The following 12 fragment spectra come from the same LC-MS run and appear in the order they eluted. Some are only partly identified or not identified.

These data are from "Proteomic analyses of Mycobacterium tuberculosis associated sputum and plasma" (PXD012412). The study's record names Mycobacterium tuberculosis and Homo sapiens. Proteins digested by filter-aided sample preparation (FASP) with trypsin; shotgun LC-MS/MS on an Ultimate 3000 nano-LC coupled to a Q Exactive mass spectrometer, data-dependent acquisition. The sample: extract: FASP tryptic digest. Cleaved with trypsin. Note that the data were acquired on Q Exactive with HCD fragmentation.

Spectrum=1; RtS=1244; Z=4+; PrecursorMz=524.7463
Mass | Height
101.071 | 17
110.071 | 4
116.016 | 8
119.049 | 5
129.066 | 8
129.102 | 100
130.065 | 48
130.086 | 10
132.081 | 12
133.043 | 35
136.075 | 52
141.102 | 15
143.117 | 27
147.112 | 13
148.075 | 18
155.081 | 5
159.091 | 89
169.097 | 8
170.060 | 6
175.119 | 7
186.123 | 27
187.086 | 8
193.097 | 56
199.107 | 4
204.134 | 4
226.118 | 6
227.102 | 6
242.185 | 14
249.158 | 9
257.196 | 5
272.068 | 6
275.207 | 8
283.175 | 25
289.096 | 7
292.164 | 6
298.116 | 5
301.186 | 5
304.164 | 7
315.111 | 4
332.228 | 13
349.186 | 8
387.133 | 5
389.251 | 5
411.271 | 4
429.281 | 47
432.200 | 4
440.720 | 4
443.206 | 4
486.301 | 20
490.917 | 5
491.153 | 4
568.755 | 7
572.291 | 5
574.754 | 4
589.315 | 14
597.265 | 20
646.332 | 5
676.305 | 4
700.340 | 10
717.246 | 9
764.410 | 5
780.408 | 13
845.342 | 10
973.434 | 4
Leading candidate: [Carbamidomethyl]-YKKPEC[Carbamidomethyl]QSDWQC[Carbamidomethyl]PGKK (unlikely); or YKKPE[Carbamidomethyl]C[Carbamidomethyl]QSDWQC[Carbamidomethyl]PGKK (unlikely); or YK[Carbamidomethyl]KPEC[Carbamidomethyl]QSDWQC[Carbamidomethyl]PGKK (unlikely); or YKK[Carbamidomethyl]PEC[Carbamidomethyl]QSDWQC[Carbamidomethyl]PGKK (unlikely)
Explained peaks for the leading candidate:
- y1, 147.112
- y2, 275.207
- y3, 332.228
- y4, 429.281
- y5, 589.315
- b2, 349.186
- b9(2+), 597.265
- y1-18, 129.102
- y1-17, 130.086
- y2-18, 257.196
- y4-18, 411.271
- y6-17, 700.340
- a1, 193.097
- internal PGK, 283.175
- internal C[Carbamidomethyl]PG, 315.111
- internal PEC[Carbamidomethyl], 387.133
- internal C[Carbamidomethyl]PGK, 443.206
- internal C[Carbamidomethyl]QSD, 491.153
- internal PEC[Carbamidomethyl]QSD, 717.246
- imm. Q, 101.071
- imm. C(cam), 133.043
- imm. Y, 136.075
- imm. W, 159.091

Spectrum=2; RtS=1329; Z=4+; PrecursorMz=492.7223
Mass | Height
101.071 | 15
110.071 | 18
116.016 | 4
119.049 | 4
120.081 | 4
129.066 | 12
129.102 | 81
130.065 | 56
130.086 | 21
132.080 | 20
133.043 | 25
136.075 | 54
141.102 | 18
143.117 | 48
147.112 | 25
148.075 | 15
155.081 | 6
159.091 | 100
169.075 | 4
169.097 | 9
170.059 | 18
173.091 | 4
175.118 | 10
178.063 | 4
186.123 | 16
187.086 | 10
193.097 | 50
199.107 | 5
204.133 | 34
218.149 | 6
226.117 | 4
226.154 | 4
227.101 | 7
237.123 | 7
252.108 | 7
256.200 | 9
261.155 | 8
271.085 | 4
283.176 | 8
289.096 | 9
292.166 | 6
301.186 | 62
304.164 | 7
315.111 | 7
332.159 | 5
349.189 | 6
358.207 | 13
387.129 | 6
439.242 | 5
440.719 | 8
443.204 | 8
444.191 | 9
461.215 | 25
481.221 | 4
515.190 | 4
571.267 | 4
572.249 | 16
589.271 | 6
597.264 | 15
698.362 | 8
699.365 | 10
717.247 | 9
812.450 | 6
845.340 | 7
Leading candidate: [Carbamidomethyl]-YKKPEC[Carbamidomethyl]QSDWQC[Carbamidomethyl]PGK (possible); or YKKPE[Carbamidomethyl]C[Carbamidomethyl]QSDWQC[Carbamidomethyl]PGK (unlikely)
Explained peaks for the leading candidate:
- y1, 147.112
- y2, 204.133
- y3, 301.186
- y4, 461.215
- y5, 589.271
- b2, 349.189
- b9(2+), 597.264
- y1-18, 129.102
- y1-17, 130.086
- y2-18, 186.123
- y3-18, 283.176
- y4-18, 443.204
- y4-17, 444.191
- y5-17, 572.249
- b2-17, 332.159
- a1, 193.097
- internal PG, 155.081
- internal PE-28, 199.107
- internal KP, 226.154
- internal PE, 227.101
- internal C[Carbamidomethyl]Q, 289.096
- internal C[Carbamidomethyl]PG, 315.111
- internal PEC[Carbamidomethyl], 387.129
- internal PEC[Carbamidomethyl]Q, 515.190
- internal PEC[Carbamidomethyl]QSD, 717.247
- imm. Q, 101.071
- imm. C(cam), 133.043
- imm. Y, 136.075
- imm. W, 159.091

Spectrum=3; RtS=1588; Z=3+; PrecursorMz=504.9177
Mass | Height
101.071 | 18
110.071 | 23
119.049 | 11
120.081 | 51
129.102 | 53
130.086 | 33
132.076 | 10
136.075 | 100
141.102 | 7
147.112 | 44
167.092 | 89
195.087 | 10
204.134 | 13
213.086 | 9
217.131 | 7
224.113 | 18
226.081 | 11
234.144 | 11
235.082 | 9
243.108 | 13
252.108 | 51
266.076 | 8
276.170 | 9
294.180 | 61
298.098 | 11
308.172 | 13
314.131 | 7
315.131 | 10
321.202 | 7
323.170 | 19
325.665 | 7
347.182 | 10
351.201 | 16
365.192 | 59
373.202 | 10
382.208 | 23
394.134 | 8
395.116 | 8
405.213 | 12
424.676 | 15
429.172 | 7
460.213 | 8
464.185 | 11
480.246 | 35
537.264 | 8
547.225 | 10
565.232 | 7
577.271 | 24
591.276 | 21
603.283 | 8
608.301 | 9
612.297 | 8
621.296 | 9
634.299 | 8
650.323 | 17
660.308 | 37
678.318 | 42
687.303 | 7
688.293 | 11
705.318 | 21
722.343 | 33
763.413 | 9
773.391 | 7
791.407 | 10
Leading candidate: [Carbamidomethyl]-LGHPDTLNQGEFK (possible); or LGH[Carbamidomethyl]PDTLNQGEFK (unlikely)
Explained peaks for the leading candidate:
- y1, 147.112
- y2, 294.180
- y4, 480.246
- y5, 608.301
- y6, 722.343
- b3, 365.192
- b5, 577.271
- b6, 678.318
- b7, 791.407
- y1-18, 129.102
- y1-17, 130.086
- y2-18, 276.170
- y3-18, 405.213
- y5-17, 591.276
- y6-17, 705.318
- y11-18(2+), 634.299
- b3-18, 347.182
- b6-18, 660.308
- b7-18, 773.391
- a6, 650.323
- internal GH-28, 167.092
- internal GH, 195.087
- internal PD, 213.086
- internal NQ, 243.108
- internal PDT, 314.131
- internal QGE, 315.131
- internal NQGE, 429.172
- imm. Q, 101.071
- imm. H, 110.071
- imm. F, 120.081

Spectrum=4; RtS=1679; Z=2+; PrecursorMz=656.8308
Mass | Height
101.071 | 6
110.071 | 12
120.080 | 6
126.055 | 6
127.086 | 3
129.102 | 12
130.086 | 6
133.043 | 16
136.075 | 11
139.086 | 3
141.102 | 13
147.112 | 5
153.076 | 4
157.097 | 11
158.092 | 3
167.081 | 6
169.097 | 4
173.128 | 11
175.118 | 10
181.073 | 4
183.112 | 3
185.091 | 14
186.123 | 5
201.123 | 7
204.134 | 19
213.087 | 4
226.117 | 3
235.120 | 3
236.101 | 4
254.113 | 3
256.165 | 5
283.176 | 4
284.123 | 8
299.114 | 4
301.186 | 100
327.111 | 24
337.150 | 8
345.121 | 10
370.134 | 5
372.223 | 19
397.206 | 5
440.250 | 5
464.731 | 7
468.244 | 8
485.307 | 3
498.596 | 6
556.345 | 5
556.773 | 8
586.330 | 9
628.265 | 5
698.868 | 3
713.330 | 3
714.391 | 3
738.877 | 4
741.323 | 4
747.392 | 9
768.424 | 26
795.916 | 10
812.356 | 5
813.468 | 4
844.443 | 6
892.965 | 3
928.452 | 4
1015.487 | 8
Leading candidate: no reliable match

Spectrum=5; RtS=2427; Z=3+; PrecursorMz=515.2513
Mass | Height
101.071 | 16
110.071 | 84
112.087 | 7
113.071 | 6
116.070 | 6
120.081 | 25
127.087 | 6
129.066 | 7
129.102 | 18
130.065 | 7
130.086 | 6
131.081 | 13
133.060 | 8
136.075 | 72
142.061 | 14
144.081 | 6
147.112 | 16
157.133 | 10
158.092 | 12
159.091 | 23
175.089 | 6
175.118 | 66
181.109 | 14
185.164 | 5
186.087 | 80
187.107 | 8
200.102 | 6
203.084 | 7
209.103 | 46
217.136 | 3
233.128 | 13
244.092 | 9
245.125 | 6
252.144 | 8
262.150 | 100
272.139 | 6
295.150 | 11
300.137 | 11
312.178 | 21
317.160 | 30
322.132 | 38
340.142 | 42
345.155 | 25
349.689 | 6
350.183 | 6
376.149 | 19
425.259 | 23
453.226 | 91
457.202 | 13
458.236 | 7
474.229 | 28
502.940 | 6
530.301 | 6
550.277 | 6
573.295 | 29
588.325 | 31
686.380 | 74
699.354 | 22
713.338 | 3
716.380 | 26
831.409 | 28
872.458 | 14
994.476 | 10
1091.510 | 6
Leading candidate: HAMLPYDQYLHR (confident)
Explained peaks:
- y1, 175.118
- y2, 312.178
- y3, 425.259
- y4, 588.325
- y5, 716.380
- y6, 831.409
- y7, 994.476
- y8, 1091.510
- b2, 209.103
- b3, 340.142
- b4, 453.226
- b5, 550.277
- b6, 713.338
- y1-17, 158.092
- y2-17, 295.150
- y5-17, 699.354
- y5-17(2+), 350.183
- b3-18, 322.132
- a2, 181.109
- internal AM-28, 175.089
- internal AM, 203.084
- internal DQ, 244.092
- internal PYD, 376.149
- imm. Q, 101.071
- imm. H, 110.071
- imm. R-17, 112.087
- imm. Y, 136.075

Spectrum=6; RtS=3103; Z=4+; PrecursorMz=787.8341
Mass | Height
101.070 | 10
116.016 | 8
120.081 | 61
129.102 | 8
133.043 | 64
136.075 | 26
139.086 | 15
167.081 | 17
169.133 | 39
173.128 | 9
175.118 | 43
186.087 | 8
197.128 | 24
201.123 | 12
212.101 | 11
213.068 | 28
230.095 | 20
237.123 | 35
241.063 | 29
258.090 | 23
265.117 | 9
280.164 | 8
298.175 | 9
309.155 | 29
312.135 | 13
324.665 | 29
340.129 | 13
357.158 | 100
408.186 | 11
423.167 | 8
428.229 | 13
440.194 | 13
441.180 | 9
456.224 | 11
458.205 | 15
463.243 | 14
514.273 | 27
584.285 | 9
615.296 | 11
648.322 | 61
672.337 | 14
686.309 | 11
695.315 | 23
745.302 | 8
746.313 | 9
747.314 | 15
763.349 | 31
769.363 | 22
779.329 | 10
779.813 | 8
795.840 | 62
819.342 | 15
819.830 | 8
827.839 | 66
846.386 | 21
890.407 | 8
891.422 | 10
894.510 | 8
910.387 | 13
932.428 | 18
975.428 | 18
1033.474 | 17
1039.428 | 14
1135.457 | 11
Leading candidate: no peptide assigned

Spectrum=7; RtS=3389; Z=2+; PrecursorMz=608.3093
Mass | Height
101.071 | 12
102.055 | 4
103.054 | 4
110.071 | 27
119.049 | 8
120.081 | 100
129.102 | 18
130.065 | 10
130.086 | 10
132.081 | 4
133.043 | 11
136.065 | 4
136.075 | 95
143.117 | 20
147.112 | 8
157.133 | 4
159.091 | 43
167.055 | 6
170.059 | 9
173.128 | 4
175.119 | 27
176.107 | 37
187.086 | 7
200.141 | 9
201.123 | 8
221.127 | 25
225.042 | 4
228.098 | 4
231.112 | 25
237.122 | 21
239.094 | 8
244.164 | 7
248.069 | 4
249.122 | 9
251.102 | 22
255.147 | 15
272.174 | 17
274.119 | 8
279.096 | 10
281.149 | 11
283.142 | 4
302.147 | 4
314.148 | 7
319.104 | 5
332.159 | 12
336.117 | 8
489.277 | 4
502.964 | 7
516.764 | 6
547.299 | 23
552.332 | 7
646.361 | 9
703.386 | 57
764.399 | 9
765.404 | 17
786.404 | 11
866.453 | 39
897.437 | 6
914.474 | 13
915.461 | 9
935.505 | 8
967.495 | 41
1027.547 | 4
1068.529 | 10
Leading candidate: no confident match

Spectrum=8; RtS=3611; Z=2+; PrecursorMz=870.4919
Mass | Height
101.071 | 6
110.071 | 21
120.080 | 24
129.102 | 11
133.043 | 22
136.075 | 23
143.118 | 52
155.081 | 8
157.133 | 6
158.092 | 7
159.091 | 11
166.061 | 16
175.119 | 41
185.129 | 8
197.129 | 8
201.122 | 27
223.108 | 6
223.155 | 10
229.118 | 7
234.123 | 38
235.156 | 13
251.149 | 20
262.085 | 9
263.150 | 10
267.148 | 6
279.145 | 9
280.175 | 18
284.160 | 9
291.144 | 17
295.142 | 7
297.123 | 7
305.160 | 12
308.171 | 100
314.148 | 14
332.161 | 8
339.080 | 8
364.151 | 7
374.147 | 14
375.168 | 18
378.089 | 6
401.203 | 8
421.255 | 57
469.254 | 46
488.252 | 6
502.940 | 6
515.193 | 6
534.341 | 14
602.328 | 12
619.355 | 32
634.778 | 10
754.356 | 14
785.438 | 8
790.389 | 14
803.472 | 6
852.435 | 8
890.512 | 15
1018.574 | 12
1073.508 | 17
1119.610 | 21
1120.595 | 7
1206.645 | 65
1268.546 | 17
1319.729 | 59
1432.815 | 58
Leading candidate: [Carbamidomethyl]-IHLISTQSAIPYALR (likely); or IH[Carbamidomethyl]LISTQSAIPYALR (unlikely)
Explained peaks for the leading candidate:
- y1, 175.119
- y5, 619.355
- y7, 803.472
- y8, 890.512
- y9, 1018.574
- y10, 1119.610
- y11, 1206.645
- y12, 1319.729
- y13, 1432.815
- y14(2+), 785.438
- b2, 308.171
- b3, 421.255
- b4, 534.341
- b8(2+), 469.254
- y1-17, 158.092
- y5-17, 602.328
- a1, 143.118
- a2, 280.175
- internal AI-28, 157.133
- internal AI, 185.129
- internal IS, 201.122
- internal HL-28, 223.155
- internal HL, 251.149
- internal PYA, 332.161
- imm. Q, 101.071
- imm. H, 110.071
- imm. Y, 136.075

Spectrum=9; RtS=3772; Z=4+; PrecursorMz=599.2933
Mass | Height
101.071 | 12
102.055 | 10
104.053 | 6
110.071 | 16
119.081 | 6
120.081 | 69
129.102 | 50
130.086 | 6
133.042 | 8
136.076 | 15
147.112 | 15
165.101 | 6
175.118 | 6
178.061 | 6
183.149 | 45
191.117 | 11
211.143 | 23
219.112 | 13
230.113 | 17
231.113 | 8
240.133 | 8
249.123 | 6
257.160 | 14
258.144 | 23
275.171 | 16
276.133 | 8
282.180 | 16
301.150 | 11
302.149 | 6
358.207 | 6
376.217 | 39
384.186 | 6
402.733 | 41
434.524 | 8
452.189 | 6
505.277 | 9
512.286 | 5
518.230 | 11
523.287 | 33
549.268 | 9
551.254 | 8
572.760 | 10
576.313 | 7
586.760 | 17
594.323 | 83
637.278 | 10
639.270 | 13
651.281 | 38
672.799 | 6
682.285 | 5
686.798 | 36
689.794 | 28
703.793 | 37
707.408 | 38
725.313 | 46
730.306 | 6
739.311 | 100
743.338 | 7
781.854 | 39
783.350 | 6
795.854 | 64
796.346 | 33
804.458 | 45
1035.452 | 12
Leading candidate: KGDTFSC[Carbamidomethyl]MVGH[Carbamidomethyl]EALPLAFTQK (possible); or KGDTFSC[Carbamidomethyl]M[Carbamidomethyl]VGHEALPLAFTQK (unlikely)
Explained peaks for the leading candidate:
- y1, 147.112
- y2, 275.171
- y3, 376.217
- y4, 523.287
- y5, 594.323
- y6, 707.408
- y7, 804.458
- y7(2+), 402.733
- b3, 301.150
- b5, 549.268
- b11(2+), 639.270
- b12(2+), 703.793
- b13(2+), 739.311
- b14(2+), 795.854
- y1-18, 129.102
- y1-17, 130.086
- y2-18, 257.160
- y2-17, 258.144
- y3-18, 358.207
- y4-18, 505.277
- y5-18, 576.313
- b4-18, 384.186
- b13-18(2+), 730.306
- internal LP-28, 183.149
- internal AF-28, 191.117
- internal LP, 211.143
- internal AF, 219.112
- internal TQ, 230.113
- internal MV, 231.113
- internal TF, 249.123
- internal ALP, 282.180
- internal GH[Carbamidomethyl]EA, 452.189
- imm. Q, 101.071
- imm. E, 102.055
- imm. M, 104.053
- imm. H, 110.071
- imm. F, 120.081
- imm. C(cam), 133.042

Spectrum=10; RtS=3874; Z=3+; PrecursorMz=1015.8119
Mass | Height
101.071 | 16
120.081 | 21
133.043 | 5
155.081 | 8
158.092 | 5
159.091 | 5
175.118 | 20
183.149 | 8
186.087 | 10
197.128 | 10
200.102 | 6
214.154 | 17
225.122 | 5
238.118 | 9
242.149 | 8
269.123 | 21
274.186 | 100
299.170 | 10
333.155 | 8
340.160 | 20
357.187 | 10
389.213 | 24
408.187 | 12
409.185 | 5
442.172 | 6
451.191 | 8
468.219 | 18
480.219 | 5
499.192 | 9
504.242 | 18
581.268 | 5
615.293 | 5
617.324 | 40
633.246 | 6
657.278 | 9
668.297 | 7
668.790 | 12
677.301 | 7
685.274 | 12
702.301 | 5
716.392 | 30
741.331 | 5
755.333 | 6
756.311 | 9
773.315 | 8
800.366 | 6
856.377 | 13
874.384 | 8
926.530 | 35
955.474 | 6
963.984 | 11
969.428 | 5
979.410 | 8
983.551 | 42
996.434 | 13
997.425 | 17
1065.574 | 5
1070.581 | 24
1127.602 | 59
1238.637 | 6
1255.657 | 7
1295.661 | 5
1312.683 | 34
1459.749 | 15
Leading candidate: QLGC[Carbamidomethyl]GWAM[Carbamidomethyl]SAPGNAQFGQGSGPIVLDDVR (possible)
Explained peaks:
- y1, 175.118
- y2, 274.186
- y3, 389.213
- y4, 504.242
- y5, 617.324
- y6, 716.392
- y8, 926.530
- y9, 983.551
- y10, 1070.581
- y11, 1127.602
- y12, 1255.657
- y13, 1312.683
- y14, 1459.749
- y19(2+), 963.984
- b2, 242.149
- b3, 299.170
- b6, 702.301
- y1-17, 158.092
- y12-17, 1238.637
- y13-17, 1295.661
- y19-17(2+), 955.474
- b2-17, 225.122
- b4-17, 442.172
- b5-17, 499.192
- b6-17, 685.274
- b7-18, 755.333
- b7-17, 756.311
- a1, 101.071
- a2, 214.154
- internal PG, 155.081
- internal NA, 186.087
- internal AQ, 200.102
- internal PGN, 269.123
- internal QFG, 333.155
- internal APGN, 340.160
- internal PGNAQ, 468.219
- imm. F, 120.081
- imm. C(cam), 133.043
- imm. W, 159.091

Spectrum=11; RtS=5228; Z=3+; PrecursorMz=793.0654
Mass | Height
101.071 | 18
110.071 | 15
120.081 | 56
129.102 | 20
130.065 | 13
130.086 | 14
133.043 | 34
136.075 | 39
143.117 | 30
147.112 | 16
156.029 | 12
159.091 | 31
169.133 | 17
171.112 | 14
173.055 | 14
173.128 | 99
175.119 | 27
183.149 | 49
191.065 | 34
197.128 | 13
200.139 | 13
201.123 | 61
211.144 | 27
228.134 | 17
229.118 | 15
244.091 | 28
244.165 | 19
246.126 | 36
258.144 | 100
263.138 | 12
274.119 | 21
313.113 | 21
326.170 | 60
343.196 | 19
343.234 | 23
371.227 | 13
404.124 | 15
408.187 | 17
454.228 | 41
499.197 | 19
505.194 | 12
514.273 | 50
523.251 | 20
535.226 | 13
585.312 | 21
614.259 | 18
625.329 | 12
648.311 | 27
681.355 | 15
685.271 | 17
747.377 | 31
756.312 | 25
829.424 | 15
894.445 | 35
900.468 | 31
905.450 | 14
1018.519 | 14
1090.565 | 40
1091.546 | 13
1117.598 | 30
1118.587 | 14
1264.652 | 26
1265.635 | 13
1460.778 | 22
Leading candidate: SLGLPENH[Carbamidomethyl]IVFPVPIDQC[Carbamidomethyl]IDG (possible); or SLGLPE[Carbamidomethyl]NHIVFPVPIDQC[Carbamidomethyl]IDG (unlikely)
Explained peaks for the leading candidate:
- y2, 191.065
- b2, 201.123
- b3, 258.144
- b4, 371.227
- b8, 905.450
- b9, 1018.519
- b10, 1117.598
- b11, 1264.652
- b12(2+), 681.355
- b13, 1460.778
- y2-18, 173.055
- a2, 173.128
- a4, 343.234
- internal PID, 326.170
- internal DQC[Carbamidomethyl], 404.124
- internal LPEN, 454.228
- internal PENH[Carbamidomethyl], 535.226
- internal PIDQC[Carbamidomethyl], 614.259
- internal PENH[Carbamidomethyl]I, 648.311
- internal PENH[Carbamidomethyl]IV, 747.377
- imm. Q, 101.071
- imm. H, 110.071
- imm. F, 120.081
- imm. C(cam), 133.043

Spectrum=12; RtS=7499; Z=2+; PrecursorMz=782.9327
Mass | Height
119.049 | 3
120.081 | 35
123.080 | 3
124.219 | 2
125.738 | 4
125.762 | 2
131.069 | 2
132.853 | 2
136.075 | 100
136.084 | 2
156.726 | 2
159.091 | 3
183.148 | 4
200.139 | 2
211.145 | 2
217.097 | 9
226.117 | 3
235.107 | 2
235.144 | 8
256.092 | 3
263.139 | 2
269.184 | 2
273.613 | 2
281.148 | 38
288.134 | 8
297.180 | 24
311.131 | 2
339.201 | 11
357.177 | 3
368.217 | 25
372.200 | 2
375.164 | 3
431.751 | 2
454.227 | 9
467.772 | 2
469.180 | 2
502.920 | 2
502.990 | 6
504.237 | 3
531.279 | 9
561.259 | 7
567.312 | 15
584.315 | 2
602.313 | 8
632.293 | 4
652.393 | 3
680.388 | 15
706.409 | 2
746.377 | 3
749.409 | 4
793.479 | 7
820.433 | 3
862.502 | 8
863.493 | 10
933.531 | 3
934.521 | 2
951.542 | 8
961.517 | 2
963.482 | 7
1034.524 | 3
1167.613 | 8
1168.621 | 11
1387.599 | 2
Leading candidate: LPIQDILSAFSVYV (probable)
Explained peaks:
- y2, 281.148
- b2, 211.145
- b5, 567.312
- b6, 680.388
- b7, 793.479
- b9, 951.542
- y2-18, 263.139
- b8-18, 862.502
- b8-17, 863.493
- b9-18, 933.531
- b9-17, 934.521
- b11-17, 1168.621
- a2, 183.148
- internal FS-18, 217.097
- internal FS, 235.107
- internal PIQ, 339.201
- internal IQD, 357.177
- internal PIQD, 454.227
- imm. F, 120.081
- imm. Y, 136.075